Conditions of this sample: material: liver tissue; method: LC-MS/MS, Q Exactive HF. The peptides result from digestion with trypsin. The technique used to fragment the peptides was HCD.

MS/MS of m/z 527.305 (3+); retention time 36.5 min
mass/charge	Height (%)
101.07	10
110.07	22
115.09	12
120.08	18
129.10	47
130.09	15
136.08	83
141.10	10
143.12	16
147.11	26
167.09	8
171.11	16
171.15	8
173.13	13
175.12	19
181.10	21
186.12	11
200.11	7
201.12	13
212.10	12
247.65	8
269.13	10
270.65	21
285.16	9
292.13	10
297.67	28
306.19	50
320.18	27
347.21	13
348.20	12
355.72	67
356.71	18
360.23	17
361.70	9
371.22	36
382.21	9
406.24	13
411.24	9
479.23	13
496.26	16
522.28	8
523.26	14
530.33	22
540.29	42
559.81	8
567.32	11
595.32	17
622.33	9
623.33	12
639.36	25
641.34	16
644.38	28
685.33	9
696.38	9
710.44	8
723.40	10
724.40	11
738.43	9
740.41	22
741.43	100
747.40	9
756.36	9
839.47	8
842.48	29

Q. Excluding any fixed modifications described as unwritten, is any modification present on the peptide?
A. Yep: carbamylation on the N-terminus.

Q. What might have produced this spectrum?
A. [+43.0058]-RKPDVVTPNGLNVK
Confidence: 99%

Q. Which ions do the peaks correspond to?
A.
y1	147.11
y3	360.23
y5	530.33
y6	644.38
y7	741.43
y7++	371.22
y8	842.48
b1	200.11
b4	540.29
b4++	270.65
b5	639.36
b5++	320.18
b6	738.43
b7	839.47
y1-H2O	129.10
y1-NH3	130.09
y7-NH3	724.40
b4-H2O	522.28
b4-NH3	523.26
b5-NH3	622.33
b7-H2O++	411.24
int PNG	269.13
int NGL	285.16
int PNGL	382.21
int PNGLN	496.26
int PNGLNV	595.32

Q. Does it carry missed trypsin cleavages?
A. Missed after R1; count 1.

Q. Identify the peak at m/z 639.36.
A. m/z 639.36 is labelled b5, which refers to the first 5 residues (RKPDV), charge 1+.

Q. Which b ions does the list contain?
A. b1, b4, b5, b6 and b7.

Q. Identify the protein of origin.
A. Glycogen [starch] synthase, liver (GYS2, P54840), residues 272 to 285.